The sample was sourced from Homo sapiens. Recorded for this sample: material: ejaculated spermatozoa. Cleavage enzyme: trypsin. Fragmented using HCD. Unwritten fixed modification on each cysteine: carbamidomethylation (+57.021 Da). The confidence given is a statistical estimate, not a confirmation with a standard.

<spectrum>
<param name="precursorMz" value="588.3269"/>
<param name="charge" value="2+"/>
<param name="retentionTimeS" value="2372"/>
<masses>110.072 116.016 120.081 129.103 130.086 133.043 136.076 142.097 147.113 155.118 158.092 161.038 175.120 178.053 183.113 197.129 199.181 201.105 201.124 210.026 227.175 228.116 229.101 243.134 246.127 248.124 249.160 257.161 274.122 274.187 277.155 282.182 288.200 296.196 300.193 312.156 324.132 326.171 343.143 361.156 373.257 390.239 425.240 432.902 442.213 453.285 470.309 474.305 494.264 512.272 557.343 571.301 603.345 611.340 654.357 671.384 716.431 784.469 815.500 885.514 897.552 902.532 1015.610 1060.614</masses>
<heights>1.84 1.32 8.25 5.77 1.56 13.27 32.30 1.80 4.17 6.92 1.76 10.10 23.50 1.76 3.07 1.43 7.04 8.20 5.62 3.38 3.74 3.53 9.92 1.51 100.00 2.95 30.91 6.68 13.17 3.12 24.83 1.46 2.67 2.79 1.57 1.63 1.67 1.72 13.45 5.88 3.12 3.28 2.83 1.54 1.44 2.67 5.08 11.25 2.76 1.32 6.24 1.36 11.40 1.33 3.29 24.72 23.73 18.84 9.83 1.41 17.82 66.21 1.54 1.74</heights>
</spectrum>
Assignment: CISVLETVVR
Posterior probability: 0.99
Elemental formula: C50H90N14O16S; Calculated monoisotopic mass: 1174.6380 Da; Mass error: +1.1 ppm; Share of listed intensity explained: 54%; Protein: Tetratricopeptide repeat protein 21B (TTC21B, Q7Z4L5); Location: 477-486; Order taken from the database: none
Ion assignments: 246.13 a2, 902.53 y8, 716.43 y6, 175.12 y1, 343.14 b3-H2O, 133.04 a1, 274.12 b2, 603.35 y5, 474.31 y4, 815.50 y7, 257.16 y2-NH3, 361.16 b3, 201.12 IS internal, 274.19 y2, 373.26 y3, 183.11 IS-H2O internal, 158.09 y1-NH3, 300.19 ISV internal, 1015.61 y9, 243.13 LE internal, 282.18 ISV-H2O internal, 442.21 b4-H2O, 885.51 y8-NH3